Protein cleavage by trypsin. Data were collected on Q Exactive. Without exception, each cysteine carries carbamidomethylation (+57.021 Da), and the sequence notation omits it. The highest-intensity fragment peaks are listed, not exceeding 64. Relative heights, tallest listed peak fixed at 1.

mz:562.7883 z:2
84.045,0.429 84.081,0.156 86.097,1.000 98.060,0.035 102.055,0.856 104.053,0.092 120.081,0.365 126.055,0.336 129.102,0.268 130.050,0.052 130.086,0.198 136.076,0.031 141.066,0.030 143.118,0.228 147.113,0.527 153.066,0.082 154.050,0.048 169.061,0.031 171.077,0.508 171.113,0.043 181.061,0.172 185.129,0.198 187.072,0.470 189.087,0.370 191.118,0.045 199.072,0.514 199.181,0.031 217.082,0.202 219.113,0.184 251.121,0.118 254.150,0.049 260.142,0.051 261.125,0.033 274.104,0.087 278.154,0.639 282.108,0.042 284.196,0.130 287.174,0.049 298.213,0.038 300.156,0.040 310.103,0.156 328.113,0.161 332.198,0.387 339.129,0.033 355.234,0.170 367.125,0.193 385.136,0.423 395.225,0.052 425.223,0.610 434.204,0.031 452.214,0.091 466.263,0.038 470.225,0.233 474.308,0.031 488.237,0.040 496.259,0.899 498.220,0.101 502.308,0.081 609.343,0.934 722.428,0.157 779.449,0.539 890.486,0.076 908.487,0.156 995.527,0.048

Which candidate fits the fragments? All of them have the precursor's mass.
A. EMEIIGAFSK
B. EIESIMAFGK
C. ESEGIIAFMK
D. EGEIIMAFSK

Choice C (ESEGIIAFMK). Tally of matched b and y ions: 2 for A, 2 for B, 10 for C and 3 for D.

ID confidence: 99%
Assignments:
- E-H2O immonium, 84.045
- K-NH3 immonium, 84.081
- L/I immonium, 86.097
- a1, 102.055
- M immonium, 104.053
- F immonium, 120.081
- y1-H2O, 129.102
- y1-NH3, 130.086
- int(GI-CO), 143.118
- y1, 147.113
- int(EG-H2O), 169.061
- int(GI), 171.113
- int(IA), 185.129
- int(EG), 187.072
- a2, 189.087
- int(AF-CO), 191.118
- b2-H2O, 199.072
- b2, 217.082
- int(AF), 219.113
- y2-H2O, 260.142
- y2-NH3, 261.125
- int(SEG), 274.104
- y2, 278.154
- int(GII), 284.196
- int(IIA), 298.213
- int(EGI), 300.156
- b3-H2O, 328.113
- int(IAF), 332.198
- int(GIIA), 355.234
- b4-H2O, 385.136
- y3, 425.223
- y4, 496.259
- b5-H2O, 498.220
- y5, 609.343
- y6, 722.428
- y7, 779.449
- y8-H2O, 890.486
- y8, 908.487
- y9, 995.527